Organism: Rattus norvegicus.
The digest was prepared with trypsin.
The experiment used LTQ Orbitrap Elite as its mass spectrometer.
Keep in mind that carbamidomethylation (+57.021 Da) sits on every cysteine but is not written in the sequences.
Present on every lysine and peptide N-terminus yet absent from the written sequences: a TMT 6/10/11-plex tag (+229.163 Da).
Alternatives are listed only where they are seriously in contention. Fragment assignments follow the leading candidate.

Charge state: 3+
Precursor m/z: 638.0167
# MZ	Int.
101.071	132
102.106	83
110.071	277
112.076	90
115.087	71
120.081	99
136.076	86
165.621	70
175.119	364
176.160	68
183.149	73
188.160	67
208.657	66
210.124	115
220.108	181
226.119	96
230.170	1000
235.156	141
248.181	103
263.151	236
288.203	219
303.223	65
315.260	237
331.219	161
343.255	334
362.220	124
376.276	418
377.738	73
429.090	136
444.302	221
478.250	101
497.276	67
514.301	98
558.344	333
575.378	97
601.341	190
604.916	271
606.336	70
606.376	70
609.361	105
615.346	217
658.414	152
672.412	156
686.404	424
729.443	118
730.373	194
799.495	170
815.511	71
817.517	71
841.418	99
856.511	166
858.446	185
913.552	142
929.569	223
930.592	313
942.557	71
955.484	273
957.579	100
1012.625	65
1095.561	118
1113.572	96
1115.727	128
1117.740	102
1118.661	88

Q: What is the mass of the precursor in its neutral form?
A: 1911.028 Da, calculated as (m/z − 1.00728) × 3.

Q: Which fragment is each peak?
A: 175.119: y1 +R | 288.203: y2 +L | 514.301: y4 +PE | 615.346: y5 +T | 730.373: y6 +D | 955.484: y8 +PQ | 478.250: y8++ | 331.219: b1 +T | 444.302: b2 +L | 558.344: b3 +N | 686.404: b4 +Q | 799.495: b5 +L | 856.511: b6 +G | 497.276: y4-NH3 | 303.223: a1 | 658.414: a4 | 101.071: imm(Q) | 230.170: cleaved tag

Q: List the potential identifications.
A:
  TLNQLGTPQDTPELR: 99%

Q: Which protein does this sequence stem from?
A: Syntaxin-7 (Stx7, O70257), residues 35 to 49.

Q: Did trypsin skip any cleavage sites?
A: No.

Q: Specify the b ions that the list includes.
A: b1, b2, b3, b4, b5 and b6.

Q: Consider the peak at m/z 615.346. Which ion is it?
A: m/z: 615.346 | Ion: y5 | Description: the last 5 residues (TPELR), charge 1+